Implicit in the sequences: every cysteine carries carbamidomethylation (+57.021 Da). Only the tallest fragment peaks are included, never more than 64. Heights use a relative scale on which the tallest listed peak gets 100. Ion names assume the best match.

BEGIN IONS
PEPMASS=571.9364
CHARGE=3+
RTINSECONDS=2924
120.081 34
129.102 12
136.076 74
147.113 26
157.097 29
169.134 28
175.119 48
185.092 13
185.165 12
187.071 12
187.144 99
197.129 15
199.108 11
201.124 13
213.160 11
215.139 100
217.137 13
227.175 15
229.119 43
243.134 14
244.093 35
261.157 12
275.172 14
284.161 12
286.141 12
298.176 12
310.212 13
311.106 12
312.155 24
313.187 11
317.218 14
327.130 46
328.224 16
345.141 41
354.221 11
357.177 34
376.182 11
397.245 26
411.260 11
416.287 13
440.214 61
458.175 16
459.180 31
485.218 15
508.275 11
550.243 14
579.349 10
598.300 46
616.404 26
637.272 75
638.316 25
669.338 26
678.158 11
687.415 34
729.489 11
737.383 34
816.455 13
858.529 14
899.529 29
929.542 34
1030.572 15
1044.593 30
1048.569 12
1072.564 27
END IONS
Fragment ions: 175.12 y1 +R; 550.24 y4 +NTC; 637.27 y5 +S; 185.09 b2 +SP; 298.18 b3 +L; 411.26 b4 +L; 579.35 b6-18; 157.10 a2; 136.08 immonium Y
Rank 1: SPLLSVYADMSNTCR
Estimated probability: 0.90
Molecular formula: C71H116N20O25S2; Error: +0.7 ppm; Matched intensity: 18%; Bonds covered: 6 of 14; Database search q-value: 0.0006; Protein match: Phytoene dehydrogenase (pds, P29273); Neutral mass: 1712.787 Da; Stretches of unproven order: S1-P2, S5-M10, N12-C14

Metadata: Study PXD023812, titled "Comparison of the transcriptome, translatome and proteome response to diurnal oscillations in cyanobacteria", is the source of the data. Organism of origin: Synechocystis sp. PCC 6803 substr. GT-I. Experimental condition: strain: PCC 6803 substrain GT-I; material: cells; medium: BG-11; setting: turbidostat photobioreactor, artificial day-night light regime, 7% CO2. The protein sample was treated with trypsin for digestion. Run on Q Exactive HF, fragmented with HCD.